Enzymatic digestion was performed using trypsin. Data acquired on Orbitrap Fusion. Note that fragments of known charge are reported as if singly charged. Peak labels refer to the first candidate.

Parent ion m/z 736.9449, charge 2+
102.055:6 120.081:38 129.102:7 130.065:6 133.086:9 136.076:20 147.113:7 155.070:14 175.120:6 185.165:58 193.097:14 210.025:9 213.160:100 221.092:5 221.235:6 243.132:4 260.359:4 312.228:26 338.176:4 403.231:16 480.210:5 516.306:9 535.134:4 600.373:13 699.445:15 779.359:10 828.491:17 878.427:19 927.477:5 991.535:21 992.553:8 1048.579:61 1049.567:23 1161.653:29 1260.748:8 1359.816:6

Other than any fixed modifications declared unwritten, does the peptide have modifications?
No, none to report.

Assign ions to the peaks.
175.120: y1; 600.373: y6; 699.445: y7; 828.491: y8; 1048.579: y10; 1161.653: y11; 1260.748: y12; 213.160: b2; 312.228: b3; 185.165: a2; 193.097: int GY-CO; 221.092: int GY; 102.055: imm E; 136.076: imm Y

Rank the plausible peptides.
VLVIGYEVVAAAIR [99%]